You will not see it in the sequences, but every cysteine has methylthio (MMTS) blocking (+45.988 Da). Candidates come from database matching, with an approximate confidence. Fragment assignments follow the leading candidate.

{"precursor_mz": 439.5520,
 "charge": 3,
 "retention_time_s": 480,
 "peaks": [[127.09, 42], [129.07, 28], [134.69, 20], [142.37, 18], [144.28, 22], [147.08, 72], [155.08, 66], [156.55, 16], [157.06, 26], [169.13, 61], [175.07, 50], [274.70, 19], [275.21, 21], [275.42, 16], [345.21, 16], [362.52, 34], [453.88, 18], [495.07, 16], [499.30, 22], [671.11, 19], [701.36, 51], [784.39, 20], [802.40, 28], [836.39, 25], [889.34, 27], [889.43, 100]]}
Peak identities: y2 +KK 275.21; y4 +SH 499.30; y6 +SD 701.36; y7 +T 802.40; y8 +S 889.43; y10^3 +PV 362.52; b2 +SS 175.07; y7-H2O 784.39; b2-H2O 157.06; a2 147.08; internal GP-CO 127.09; internal GP 155.08
Sequences that fit:
#1 SSGPVSTSDSHKK (0.99)
Theoretical neutral mass: 1315.6368 Da; Mass error: -2.0 ppm; Bonds covered: 7 of 12; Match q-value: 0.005; Source protein: Proton pump-interactor 1 (AXG93_4280s1100, A0A176WN40); Position in protein: 524-536; Species: Marchantia polymorpha; Precursor neutral mass: 1315.634 Da; Order taken from the database: P4-V5, S8-D9, S10-H11

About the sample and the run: The sample derives from Marchantia polymorpha. The protease used was trypsin. The instrument in this experiment was Orbitrap Exploris 480; ions were fragmented by HCD.